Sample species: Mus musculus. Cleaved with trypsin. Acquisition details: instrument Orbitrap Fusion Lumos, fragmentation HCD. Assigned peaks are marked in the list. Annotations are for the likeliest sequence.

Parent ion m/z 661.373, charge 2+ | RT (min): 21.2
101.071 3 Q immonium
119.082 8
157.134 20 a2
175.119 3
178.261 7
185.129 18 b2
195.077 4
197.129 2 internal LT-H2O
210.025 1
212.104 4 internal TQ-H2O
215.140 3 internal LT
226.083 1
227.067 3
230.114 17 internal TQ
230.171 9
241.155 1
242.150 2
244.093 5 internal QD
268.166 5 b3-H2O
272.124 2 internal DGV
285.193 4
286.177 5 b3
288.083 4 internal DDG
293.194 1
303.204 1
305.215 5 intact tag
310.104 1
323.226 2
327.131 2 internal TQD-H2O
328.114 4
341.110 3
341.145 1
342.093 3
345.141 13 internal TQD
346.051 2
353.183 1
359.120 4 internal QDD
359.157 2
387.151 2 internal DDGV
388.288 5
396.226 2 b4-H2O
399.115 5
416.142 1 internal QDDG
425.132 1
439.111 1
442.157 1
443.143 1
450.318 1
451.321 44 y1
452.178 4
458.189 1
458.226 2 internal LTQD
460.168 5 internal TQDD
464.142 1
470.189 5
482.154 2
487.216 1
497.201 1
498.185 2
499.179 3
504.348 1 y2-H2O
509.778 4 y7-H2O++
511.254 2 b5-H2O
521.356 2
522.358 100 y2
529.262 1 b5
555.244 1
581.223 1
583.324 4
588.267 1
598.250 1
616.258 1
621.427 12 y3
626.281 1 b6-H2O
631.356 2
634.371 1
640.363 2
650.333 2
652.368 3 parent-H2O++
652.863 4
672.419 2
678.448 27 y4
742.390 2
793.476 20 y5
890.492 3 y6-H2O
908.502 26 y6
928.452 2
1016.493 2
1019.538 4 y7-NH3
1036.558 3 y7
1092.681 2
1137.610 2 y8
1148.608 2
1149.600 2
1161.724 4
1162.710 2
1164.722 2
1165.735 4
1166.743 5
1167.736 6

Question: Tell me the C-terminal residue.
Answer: K = lysine.

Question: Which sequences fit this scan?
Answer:
* ALTQDDGVAK[+304.2071] (90%)

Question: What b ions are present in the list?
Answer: b2, b3 and b5.

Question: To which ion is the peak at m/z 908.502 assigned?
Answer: m/z 908.502 is assigned as y6, that is, the last 6 residues (DDGVAK), charge 1+.

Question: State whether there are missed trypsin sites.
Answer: Missed sites: 0.